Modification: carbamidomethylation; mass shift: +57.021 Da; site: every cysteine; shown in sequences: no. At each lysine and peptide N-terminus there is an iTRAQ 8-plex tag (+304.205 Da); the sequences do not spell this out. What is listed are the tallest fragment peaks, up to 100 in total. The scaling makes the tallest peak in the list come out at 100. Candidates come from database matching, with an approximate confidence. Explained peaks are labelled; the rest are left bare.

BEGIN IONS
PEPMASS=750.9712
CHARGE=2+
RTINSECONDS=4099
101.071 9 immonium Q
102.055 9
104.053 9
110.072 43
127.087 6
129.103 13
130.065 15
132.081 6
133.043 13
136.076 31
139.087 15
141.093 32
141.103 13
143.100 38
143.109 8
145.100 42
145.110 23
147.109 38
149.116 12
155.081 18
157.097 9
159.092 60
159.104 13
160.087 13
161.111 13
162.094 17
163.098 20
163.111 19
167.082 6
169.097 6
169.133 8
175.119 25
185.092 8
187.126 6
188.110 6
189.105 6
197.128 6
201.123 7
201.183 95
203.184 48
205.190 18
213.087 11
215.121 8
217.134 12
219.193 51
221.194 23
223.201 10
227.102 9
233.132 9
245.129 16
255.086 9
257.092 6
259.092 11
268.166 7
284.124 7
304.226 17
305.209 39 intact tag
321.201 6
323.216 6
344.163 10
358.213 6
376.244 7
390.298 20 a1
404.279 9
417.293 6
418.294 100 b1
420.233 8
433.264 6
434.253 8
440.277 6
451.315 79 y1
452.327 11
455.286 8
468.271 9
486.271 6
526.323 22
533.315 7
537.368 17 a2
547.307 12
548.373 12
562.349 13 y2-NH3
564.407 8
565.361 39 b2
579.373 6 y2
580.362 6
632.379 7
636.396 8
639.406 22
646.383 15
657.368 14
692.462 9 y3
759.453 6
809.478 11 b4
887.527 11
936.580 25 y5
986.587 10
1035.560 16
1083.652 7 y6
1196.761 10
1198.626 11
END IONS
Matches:
1. LFPFLQK 0.40
2. LFPFIQK 0.40
3. anything else 0.20
These differ only by I and L, which have the same mass.

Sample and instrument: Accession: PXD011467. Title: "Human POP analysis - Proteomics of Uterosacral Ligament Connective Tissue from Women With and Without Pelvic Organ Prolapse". Species of origin: Homo sapiens. Tissue ground in liquid nitrogen, extracted in SDS/DTT/Tris buffer at 95 °C with sonication, tryptic digestion, iTRAQ labelling, LC-MS/MS on a Q Exactive. Recorded for this sample: material: uterosacral ligament connective tissue. Proteins were subjected to digestion with trypsin. Instrument used: Q Exactive.